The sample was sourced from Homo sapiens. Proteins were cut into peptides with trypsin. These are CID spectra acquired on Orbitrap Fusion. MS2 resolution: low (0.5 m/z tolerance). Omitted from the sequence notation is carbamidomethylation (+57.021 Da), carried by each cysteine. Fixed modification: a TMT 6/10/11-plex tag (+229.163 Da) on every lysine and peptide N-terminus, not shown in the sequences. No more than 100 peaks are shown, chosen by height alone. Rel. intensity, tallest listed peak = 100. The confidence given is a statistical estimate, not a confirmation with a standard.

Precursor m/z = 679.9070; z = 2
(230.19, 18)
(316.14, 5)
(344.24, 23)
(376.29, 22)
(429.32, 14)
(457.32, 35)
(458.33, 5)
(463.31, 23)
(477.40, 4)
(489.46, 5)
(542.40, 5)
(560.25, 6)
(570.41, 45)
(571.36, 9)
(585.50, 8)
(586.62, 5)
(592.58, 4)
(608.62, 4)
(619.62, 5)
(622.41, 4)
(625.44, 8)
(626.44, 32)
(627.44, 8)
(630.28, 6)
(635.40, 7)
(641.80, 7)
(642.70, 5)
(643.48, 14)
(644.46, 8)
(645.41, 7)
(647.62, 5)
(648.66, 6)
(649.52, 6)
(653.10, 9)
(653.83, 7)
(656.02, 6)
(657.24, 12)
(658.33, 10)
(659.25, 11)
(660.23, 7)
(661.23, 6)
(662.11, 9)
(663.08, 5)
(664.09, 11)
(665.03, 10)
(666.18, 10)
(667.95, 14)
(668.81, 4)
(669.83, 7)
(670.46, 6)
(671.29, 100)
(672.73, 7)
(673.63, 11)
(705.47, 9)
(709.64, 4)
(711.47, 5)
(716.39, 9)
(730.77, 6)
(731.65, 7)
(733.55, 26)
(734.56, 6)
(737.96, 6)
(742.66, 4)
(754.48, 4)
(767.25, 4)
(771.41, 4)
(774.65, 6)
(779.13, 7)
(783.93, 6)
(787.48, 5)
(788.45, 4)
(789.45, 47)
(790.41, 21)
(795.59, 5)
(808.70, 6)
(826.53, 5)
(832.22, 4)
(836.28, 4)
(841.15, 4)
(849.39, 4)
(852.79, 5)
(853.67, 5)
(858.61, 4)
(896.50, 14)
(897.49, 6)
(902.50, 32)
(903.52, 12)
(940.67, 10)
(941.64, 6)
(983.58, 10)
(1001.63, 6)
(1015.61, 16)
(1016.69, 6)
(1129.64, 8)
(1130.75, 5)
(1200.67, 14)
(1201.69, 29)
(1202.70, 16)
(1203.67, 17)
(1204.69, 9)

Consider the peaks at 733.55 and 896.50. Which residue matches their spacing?
Gap of 162.95 observed, consistent with residue mass 163.06 for tyrosine (Y).

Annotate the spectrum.
376.29: y1 +K; 463.31: y2 +S; 626.44: y3 +Y; 789.45: y4 +Y; 902.50: y5 +L; 1015.61: y6 +L; 344.24: b1 +N; 457.32: b2 +L; 570.41: b3 +L; 733.55: b4 +Y; 896.50: b5 +Y; 983.58: b6 +S; 771.41: y4-H2O; 716.39: b4-NH3; 316.14: a1; 429.32: a2; 542.40: a3; 705.47: a4; 671.29: parent-H2O^2; 458.33: b2 isotope; 571.36: b3 isotope; 627.44: y3 isotope; 734.56: b4 isotope; 790.41: y4 isotope; 897.49: b5 isotope; 903.52: y5 isotope; 1016.69: y6 isotope

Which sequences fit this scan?
NLLYYSK
Confidence: 0.99
Competing matches: nothing close